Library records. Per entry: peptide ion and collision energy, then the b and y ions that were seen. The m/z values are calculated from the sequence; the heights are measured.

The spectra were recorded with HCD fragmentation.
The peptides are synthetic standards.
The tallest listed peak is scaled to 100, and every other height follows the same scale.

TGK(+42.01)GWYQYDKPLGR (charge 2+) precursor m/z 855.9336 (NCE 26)
175.119 = 9 <y1>; 232.140 = 8 <y2>; 329.182 = 33 <b3>; 386.203 = 17 <b4>; 442.277 = 100 <y4>;
570.372 = 65 <y5>; 572.283 = 18 <b5>; 663.336 = 16 <y10^2+>; 685.399 = 27 <y6>; 691.846 = 38 <y11^2+>;
735.346 = 17 <b6>; 776.899 = 47 <y12^2+>; 805.410 = 22 <y13^2+>; 848.462 = 38 <y7>; 863.405 = 7 <b7>;
976.521 = 43 <y8>; 1139.584 = 84 <y9>; 1141.495 = 24 <b9>; 1269.590 = 23 <b10>; 1325.664 = 18 <y10>;
1382.685 = 48 <y11>

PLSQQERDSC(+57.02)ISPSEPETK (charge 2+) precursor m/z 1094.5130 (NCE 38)
147.113 = 8 <y1>; 211.144 = 7 <b2>; 248.160 = 57 <y2>; 298.176 = 5 <b3>; 377.203 = 6 <y3>;
426.235 = 2 <b4>; 474.256 = 100 <y4>; 601.267 = 9 <b10^2+>; 603.298 = 4 <y5>; 657.809 = 3 <b11^2+>;
683.336 = 2 <b6>; 690.330 = 5 <y6>; 701.325 = 5 <b12^2+>; 749.851 = 1 <b13^2+>; 787.383 = 23 <y7>;
839.437 = 3 <b7>; 874.415 = 10 <y8>; 954.464 = 12 <b8>; 989.445 = 3 <y17^2+>; 1041.496 = 4 <b9>;
1201.527 = 6 <b10>; 1234.562 = 2 <y11>; 1314.611 = 9 <b11>; 1401.643 = 14 <b12>; 1585.728 = 1 <b14>;
1714.770 = 8 <b15>

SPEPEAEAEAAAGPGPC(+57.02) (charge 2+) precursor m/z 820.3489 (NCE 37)
179.048 = 25 <y1>; 185.092 = 6 <b2>; 276.101 = 100 <y2>; 314.135 = 6 <b3>; 333.123 = 27 <y3>;
430.175 = 44 <y4>; 487.197 = 18 <y5>; 540.230 = 3 <b5>; 558.234 = 3 <y6>; 611.267 = 4 <b6>;
740.310 = 3 <b7>; 811.347 = 3 <b8>; 940.389 = 4 <b9>; 1011.427 = 4 <b10>; 1082.464 = 2 <b11>

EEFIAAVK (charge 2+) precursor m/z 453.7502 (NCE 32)
147.113 = 32 <y1>; 246.181 = 29 <y2>; 251.173 = 1 <y5^2+>; 259.092 = 11 <b2>; 317.218 = 26 <y3>;
324.708 = 3 <y6^2+>; 388.255 = 100 <y4>; 406.161 = 1 <b3>; 501.340 = 34 <y5>; 648.408 = 29 <y6>;
777.451 = 2 <y7>

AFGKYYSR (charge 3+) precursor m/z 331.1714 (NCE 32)
175.119 = 27 <y1>; 262.151 = 15 <y2>; 358.690 = 3 <y5^2+>; 387.201 = 4 <y6^2+>; 425.214 = 39 <y3>;
588.278 = 100 <y4>; 716.373 = 6 <y5>; 773.394 = 17 <y6>

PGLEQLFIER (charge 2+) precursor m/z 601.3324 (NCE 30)
155.081 = 100 <b2>; 175.119 = 29 <y1>; 268.166 = 60 <b3>; 304.162 = 20 <y2>; 397.208 = 59 <b4>;
417.246 = 22 <y3>; 525.267 = 21 <b5>; 564.314 = 79 <y4>; 638.351 = 14 <b6>; 677.398 = 69 <y5>;
785.419 = 9 <b7>; 805.457 = 92 <y6>; 898.503 = 3 <b8>; 934.499 = 87 <y7>; 1027.546 = 3 <b9>;
1047.583 = 40 <y8>; 1104.605 = 100 <y9>

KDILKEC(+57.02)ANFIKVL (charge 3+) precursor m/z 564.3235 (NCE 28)
132.102 = 48 <y1>; 231.170 = 90 <y2>; 244.129 = 16 <b2>; 357.213 = 19 <b3>; 359.265 = 35 <y3>;
444.236 = 13 <b7^2+>; 470.297 = 35 <b4>; 472.349 = 13 <y4>; 536.776 = 16 <b9^2+>; 598.392 = 10 <b5>;
610.311 = 61 <b10^2+>; 611.337 = 19 <y10^2+>; 619.418 = 19 <y5>; 666.853 = 77 <b11^2+>; 667.879 = 32 <y11^2+>;
724.421 = 32 <y12^2+>; 730.900 = 68 <b12^2+>; 733.461 = 13 <y6>; 780.434 = 26 <b13^2+>; 781.934 = 100 <y13^2+>

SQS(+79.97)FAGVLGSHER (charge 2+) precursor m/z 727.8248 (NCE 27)
175.119 = 17 <y1>; 216.098 = 34 <b2>; 304.162 = 8 <y2>; 383.096 = 16 <b3>; 441.220 = 15 <y3>;
463.246 = 6 <y9^2+>; 528.253 = 21 <y4>; 585.274 = 79 <y5>; 620.280 = 21 <y11^2+>; 698.358 = 100 <y6>;
797.426 = 18 <y7>; 854.448 = 89 <y8>; 925.485 = 62 <y9>; 1072.553 = 34 <y10>; 1239.552 = 17 <y11>;
1280.531 = 8 <b12>

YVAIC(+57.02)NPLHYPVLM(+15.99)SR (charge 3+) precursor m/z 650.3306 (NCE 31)
175.119 = 2 <y1>; 262.151 = 1 <y2>; 263.139 = 34 <b2>; 334.176 = 15 <b3>; 359.699 = 2 <y6^2+>;
409.186 = 2 <y3>; 509.761 = 6 <y8^2+>; 522.270 = 2 <y4>; 614.829 = 16 <y10^2+>; 621.339 = 2 <y5>;
671.850 = 8 <y11^2+>; 718.392 = 30 <y6>; 751.866 = 30 <y12^2+>; 808.408 = 20 <y13^2+>; 843.926 = 100 <y14^2+>;
844.420 = 68 <b14^2+>; 881.455 = 19 <y7>; 893.461 = 8 <y15^2+>; 1018.514 = 12 <y8>; 1131.598 = 2 <y9>;
1228.651 = 7 <y10>; 1342.694 = 1 <y11>

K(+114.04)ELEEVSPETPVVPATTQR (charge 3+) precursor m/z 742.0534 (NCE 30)
175.119 = 1 <y1>; 337.185 = 16 <y6^2+>; 372.188 = 4 <b2>; 386.719 = 3 <y7^2+>; 404.225 = 1 <y3>;
465.232 = 1 <b7^2+>; 484.780 = 9 <y9^2+>; 485.272 = 6 <b3>; 505.273 = 5 <y4>; 513.759 = 1 <b8^2+>;
535.304 = 4 <y10^2+>; 576.310 = 5 <y5>; 614.314 = 3 <b4>; 628.804 = 3 <b10^2+>; 648.351 = 3 <y12^2+>;
673.363 = 100 <y6>; 677.330 = 3 <b11^2+>; 743.357 = 5 <b5>; 772.431 = 20 <y7>; 842.425 = 12 <b6>;
871.500 = 7 <y8>; 929.457 = 21 <b7>; 968.552 = 45 <y9>; 1069.600 = 6 <y10>; 1155.553 = 6 <b9>;
1198.643 = 2 <y11>; 1256.600 = 8 <b10>

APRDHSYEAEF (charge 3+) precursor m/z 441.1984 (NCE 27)
166.086 = 68 <y1>; 289.146 = 2 <b5^2+>; 332.662 = 12 <b6^2+>; 414.193 = 18 <b7^2+>; 440.225 = 2 <b4>;
478.715 = 94 <b8^2+>; 514.233 = 100 <b9^2+>; 577.284 = 10 <b5>; 578.755 = 32 <b10^2+>; 664.316 = 9 <b6>;
827.379 = 4 <b7>; 956.422 = 4 <b8>; 1027.459 = 3 <b9>

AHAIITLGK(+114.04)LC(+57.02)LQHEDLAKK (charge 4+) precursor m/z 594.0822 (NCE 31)
147.113 = 25 <y1>; 209.103 = 58 <b2>; 275.208 = 8 <y2>; 280.140 = 28 <b3>; 304.182 = 5 <b6^2+>;
346.245 = 5 <y3>; 360.724 = 2 <b7^2+>; 393.224 = 33 <b4>; 420.732 = 7 <y7^2+>; 459.329 = 9 <y4>;
506.309 = 33 <b5>; 510.303 = 6 <b9^2+>; 532.956 = 18 <y12^3+>; 541.304 = 9 <y9^2+>; 551.963 = 24 <y13^3+>;
574.356 = 7 <y5>; 607.356 = 43 <b6>; 621.319 = 39 <y10^2+>; 623.340 = 6 <y15^3+>; 661.035 = 8 <y16^3+>;
677.861 = 71 <y11^2+>; 700.374 = 4 <b18^3+>; 703.398 = 14 <y6>; 720.440 = 8 <b7>; 722.409 = 8 <y18^3+>;
798.930 = 24 <y12^2+>; 827.441 = 100 <y13^2+>; 840.457 = 15 <y7>; 883.983 = 27 <y14^2+>; 934.507 = 25 <y15^2+>;
968.516 = 4 <y8>; 991.049 = 8 <y16^2+>; 1081.600 = 3 <y9>; 1241.631 = 3 <y10>